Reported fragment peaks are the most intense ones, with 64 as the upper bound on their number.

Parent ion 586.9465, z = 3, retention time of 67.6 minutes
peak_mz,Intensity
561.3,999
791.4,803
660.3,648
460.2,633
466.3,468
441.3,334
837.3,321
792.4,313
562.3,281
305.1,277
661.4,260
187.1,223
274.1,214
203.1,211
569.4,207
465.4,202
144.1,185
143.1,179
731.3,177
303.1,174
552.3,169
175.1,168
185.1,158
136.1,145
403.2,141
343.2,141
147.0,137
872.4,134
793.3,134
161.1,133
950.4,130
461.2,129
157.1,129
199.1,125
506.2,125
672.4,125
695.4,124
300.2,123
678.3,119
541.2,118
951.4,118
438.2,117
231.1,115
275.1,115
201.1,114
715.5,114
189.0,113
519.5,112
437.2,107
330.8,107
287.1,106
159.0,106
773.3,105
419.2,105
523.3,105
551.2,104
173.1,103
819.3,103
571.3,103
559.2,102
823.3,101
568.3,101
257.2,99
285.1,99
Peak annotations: 561.3 = y5, 791.4 = y7, 660.3 = y6, 460.2 = y4, 837.3 = b8-H2O, 792.4 = y7+i, 562.3 = y5+i, 661.4 = y6+i, 274.1 = y2, 175.1 = y1, 136.1 = imm(Y), 403.2 = y3, 161.1 = a2, 950.4 = b9-H2O, 461.2 = y4+i, 157.1 = y1-H2O, 189.0 = b2, 330.8 = y6²⁺, 257.2 = y2-NH3
Peptide: TSYSEGETIMVTGEVR [0.99]
Mods: none; Molecular formula: C73H119N19O29S; Calculated mass: 1757.8142 Da; Error: +2.0 ppm; Bonds covered: 8 of 15; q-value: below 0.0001; Taxon: Nitrosopumilus maritimus; Observed mass: 1757.818 Da

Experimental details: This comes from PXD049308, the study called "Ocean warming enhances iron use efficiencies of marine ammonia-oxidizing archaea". Species of origin: Nitrosopumilus maritimus SCM1. Experimental condition: strain: SCM1; material: whole cells; medium: trace metal clean medium with 1 mM ammonia. The digest was prepared with trypsin. MS instrument: Orbitrap Fusion. MS2 resolution: low (0.5 m/z tolerance).